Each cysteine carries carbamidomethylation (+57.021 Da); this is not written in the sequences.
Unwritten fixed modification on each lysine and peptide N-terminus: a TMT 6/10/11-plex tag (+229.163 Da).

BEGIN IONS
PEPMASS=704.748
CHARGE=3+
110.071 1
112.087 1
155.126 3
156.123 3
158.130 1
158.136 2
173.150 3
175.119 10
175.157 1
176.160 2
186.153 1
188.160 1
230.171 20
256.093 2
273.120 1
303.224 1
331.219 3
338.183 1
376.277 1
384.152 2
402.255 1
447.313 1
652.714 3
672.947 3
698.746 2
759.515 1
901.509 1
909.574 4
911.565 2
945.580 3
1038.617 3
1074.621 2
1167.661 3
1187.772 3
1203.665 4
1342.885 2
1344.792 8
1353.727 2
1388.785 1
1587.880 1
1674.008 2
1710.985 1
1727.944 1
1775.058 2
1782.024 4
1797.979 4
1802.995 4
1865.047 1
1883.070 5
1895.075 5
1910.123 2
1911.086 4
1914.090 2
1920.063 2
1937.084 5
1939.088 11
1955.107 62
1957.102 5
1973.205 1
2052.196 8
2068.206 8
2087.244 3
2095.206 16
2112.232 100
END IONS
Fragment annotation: 175.119 [y1]; 338.183 [y2]; 909.574 [y5]; 1038.617 [y6]; 1167.661 [y7]; 1353.727 [y9]; 1710.985 [y10]; 1782.024 [y11]; 331.219 [b1]; 402.255 [b2]; 759.515 [b3]; 945.580 [b5]; 1074.621 [b6]; 1203.665 [b7]; 1674.008 [b9]; 1775.058 [b10]; 303.224 [a1]; 698.746 [precursor-18^3+]; 2112.232 [precursor]; 112.087 [immonium R-17]; 230.171 [tag ion]
Proposed sequence: TAKGEEEIKTYR
Conf.: fairly high
Formula: C85[13C]12H161N20[15N]3O28; Theoretical neutral mass: 2111.2195 Da; Cleavages seen: 9 of 11; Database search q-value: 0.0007; From protein: PH-interacting protein (PHIP, Q8WWQ0); Precursor neutral mass: 2111.222 Da; Residues whose order the peaks leave open: G4-E5, I8-K9

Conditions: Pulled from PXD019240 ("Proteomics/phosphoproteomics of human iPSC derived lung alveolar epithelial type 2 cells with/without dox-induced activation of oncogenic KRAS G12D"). Biological source: Homo sapiens. Experimental condition: strain: iPSC line with NKX2-1 GFP and SFTPC tdTomato reporters; material: iPSC-derived alveolar epithelial type 2 cells; genotype: doxycycline-inducible KRAS G12D in AAVS1; extract: whole proteome; tmt mix: doxycycline vs vehicle. Proteins were proteolysed with trypsin. Tandem mass spectra were obtained on Q Exactive HF-X. Charge deconvolution was applied to those fragments whose charge was readable.